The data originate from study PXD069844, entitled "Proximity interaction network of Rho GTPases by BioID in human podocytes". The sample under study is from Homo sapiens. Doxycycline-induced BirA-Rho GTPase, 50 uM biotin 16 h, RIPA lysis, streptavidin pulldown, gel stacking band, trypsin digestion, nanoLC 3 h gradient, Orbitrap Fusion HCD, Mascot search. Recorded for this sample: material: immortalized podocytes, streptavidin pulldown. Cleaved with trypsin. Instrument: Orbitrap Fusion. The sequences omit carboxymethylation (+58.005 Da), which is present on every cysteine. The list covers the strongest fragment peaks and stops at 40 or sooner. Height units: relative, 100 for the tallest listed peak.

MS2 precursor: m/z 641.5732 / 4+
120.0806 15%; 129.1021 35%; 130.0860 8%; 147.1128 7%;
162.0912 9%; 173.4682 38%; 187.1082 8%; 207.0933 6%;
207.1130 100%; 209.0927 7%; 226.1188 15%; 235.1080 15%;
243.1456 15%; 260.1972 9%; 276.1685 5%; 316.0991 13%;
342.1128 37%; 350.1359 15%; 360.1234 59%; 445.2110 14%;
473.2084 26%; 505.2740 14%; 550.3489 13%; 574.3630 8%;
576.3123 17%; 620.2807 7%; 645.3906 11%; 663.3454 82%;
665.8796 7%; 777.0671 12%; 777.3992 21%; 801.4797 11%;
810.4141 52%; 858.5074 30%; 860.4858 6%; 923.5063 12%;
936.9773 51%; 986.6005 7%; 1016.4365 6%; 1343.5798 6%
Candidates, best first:
  SFDVNKPGCEVDDLKGGVAGGSILK [90%]
Mods: only the fixed ones | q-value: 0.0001
Fragment ions:
120.0806 15% "immonium F"; 129.1021 35% "y1-H2O"; 130.0860 8% "y1-NH3"; 147.1128 7% "y1";
162.0912 9% "?"; 173.4682 38% "?"; 187.1082 8% "?"; 207.0933 6% "?";
207.1130 100% "a2"; 209.0927 7% "?"; 226.1188 15% "?"; 235.1080 15% "b2";
243.1456 15% "int. KGG"; 260.1972 9% "y2"; 276.1685 5% "?"; 316.0991 13% "int. PGC";
342.1128 37% "?"; 350.1359 15% "b3"; 360.1234 59% "?"; 445.2110 14% "?";
473.2084 26% "?"; 505.2740 14% "?"; 550.3489 13% "y12^2"; 574.3630 8% "y6";
576.3123 17% "?"; 620.2807 7% "?"; 645.3906 11% "y7"; 663.3454 82% "?";
665.8796 7% "?"; 777.0671 12% "y23^3"; 777.3992 21% "y23^3+i"; 801.4797 11% "y9";
810.4141 52% "?"; 858.5074 30% "y10"; 860.4858 6% "?"; 923.5063 12% "?";
936.9773 51% "y19^2"; 986.6005 7% "y11"; 1016.4365 6% "?"; 1343.5798 6% "?"